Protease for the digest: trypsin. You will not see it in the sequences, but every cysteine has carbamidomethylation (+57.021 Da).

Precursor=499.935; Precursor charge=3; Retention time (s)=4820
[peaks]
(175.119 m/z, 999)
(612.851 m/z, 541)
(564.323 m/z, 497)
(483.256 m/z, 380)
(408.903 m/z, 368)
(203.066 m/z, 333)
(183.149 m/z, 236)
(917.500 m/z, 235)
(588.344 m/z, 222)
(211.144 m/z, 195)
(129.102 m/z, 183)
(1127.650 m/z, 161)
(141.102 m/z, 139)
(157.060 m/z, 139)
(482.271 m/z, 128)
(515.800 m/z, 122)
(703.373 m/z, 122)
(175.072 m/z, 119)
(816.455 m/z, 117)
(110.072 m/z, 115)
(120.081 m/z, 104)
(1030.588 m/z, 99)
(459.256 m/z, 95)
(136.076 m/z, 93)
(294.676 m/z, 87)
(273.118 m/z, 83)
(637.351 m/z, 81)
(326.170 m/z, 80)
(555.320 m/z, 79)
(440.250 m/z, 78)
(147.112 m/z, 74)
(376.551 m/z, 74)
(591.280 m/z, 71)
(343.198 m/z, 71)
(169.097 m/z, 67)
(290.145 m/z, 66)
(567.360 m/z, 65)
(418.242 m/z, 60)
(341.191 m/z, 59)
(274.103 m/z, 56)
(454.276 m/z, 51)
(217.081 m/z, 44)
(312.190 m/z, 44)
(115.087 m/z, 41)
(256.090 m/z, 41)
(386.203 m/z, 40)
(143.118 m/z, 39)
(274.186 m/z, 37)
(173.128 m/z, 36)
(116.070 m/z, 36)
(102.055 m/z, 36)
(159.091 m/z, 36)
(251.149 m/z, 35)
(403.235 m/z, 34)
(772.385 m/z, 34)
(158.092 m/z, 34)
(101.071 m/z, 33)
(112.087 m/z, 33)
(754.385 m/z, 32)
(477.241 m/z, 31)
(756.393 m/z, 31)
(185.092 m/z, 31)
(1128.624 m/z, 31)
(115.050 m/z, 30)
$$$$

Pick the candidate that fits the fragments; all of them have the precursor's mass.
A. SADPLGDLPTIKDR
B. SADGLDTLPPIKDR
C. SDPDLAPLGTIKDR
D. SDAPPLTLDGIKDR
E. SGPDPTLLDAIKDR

D (SDAPPLTLDGIKDR). Matched b and y ions by option: 7 for A, 5 for B, 4 for C, 16 for D and 3 for E.

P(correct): 99%
Explained peaks:
m/z 112.087: imm. R-NH3
m/z 141.102: internal-AP-CO
m/z 158.092: y1-NH3
m/z 169.097: internal-AP
m/z 175.072: a2
m/z 175.119: y1
m/z 183.149: internal-PL-CO
m/z 203.066: b2
m/z 211.144: internal-PL
m/z 256.090: b3-H2O
m/z 273.118: y2-NH3
m/z 274.103: b3
m/z 290.145: y2
m/z 294.676: y5 2+
m/z 312.190: internal-PLT
m/z 408.903: y11 3+
m/z 418.242: y3
m/z 459.256: y8 2+
m/z 515.800: y9 2+
m/z 555.320: y10-H2O 2+
m/z 564.323: y10 2+
m/z 588.344: y5
m/z 612.851: y11 2+
m/z 637.351: internal-PPLTLD
m/z 703.373: y6
m/z 816.455: y7
m/z 917.500: y8
m/z 1030.588: y9
m/z 1127.650: y10